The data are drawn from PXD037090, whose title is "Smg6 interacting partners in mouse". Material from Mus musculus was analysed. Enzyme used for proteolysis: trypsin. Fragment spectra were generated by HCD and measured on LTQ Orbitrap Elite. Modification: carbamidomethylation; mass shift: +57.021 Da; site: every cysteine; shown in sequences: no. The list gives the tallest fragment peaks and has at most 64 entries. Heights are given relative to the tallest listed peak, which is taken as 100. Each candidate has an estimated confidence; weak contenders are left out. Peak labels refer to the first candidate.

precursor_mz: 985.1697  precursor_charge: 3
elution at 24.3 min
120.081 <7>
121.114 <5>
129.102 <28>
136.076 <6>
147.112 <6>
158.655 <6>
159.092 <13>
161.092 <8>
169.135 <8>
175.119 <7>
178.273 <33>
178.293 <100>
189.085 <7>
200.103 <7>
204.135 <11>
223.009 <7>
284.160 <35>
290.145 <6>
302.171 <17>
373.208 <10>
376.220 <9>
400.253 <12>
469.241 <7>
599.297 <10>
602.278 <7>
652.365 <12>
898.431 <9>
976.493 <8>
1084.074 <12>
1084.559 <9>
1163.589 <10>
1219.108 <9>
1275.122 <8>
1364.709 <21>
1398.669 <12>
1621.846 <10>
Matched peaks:
147.112  y1
204.135  y2
376.220  y4
652.365  y6
1364.709  y13
1621.846  y15
1084.074  y20^2
189.085  b2
302.171  b3
373.208  b4
129.102  y1-H2O
284.160  b3-H2O
161.092  a2
136.076  imm Y
159.092  imm W
Candidate: STLAQQGTPVYSVAWGPDSEKVLYTAGK
Chance of being right: 0.90
Modified residues: none | Monoisotopic mass: 2952.4869 Da | Precursor error: +0.1 ppm | Matched intensity: 42% | Cleavages seen: 10 of 27 | Protein match: Intraflagellar transport protein 80 homolog (Ift80, Q8K057) | Position in protein: 141-168 | Species: Mus musculus | Observed mass: 2952.487 Da